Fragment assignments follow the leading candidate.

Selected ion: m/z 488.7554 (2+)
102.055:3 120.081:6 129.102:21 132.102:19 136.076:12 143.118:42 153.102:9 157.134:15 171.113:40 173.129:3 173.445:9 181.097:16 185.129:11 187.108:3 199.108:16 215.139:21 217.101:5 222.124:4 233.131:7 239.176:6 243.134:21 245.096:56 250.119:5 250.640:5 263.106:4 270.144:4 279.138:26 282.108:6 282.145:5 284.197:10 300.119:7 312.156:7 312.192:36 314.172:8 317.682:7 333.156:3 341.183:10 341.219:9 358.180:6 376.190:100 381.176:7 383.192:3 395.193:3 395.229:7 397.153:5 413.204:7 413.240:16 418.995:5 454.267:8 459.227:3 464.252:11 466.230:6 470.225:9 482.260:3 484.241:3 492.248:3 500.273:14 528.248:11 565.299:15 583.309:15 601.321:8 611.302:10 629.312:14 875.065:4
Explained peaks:
imm E 102.055
y1 132.102
a2 143.118
b2-H2O 153.102
b2 171.113
y2-CH4SO 215.139
y2 279.138
b3 284.197
y3-CH4SO 312.192
internal AIE 314.172
y3-H2O 358.180
y3 376.190
b4-H2O 395.229
b4 413.240
y4-H2O 459.227
b5-H2O 482.260
b5 500.273
b6-H2O 583.309
b6 601.321
y6-CH4SO 629.312
Sequences that fit:
- VAIESTPM[Oxidation]I | 99%
PTMs: oxidation on M8; Elemental formula: C42H73N9O15S; Theoretical neutral mass: 975.4947 Da; Error: +1.6 ppm; Explained intensity: 51%; Bond coverage: 7 of 8; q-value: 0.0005; Organism: Homo sapiens; Measured neutral mass: 975.496 Da; Order not shown by the fragments: V1-A2

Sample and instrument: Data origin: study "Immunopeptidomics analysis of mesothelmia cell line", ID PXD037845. Sampled organism(s): Homo sapiens. Which protease was used? None; the peptides were measured undigested. The data come from Orbitrap Fusion.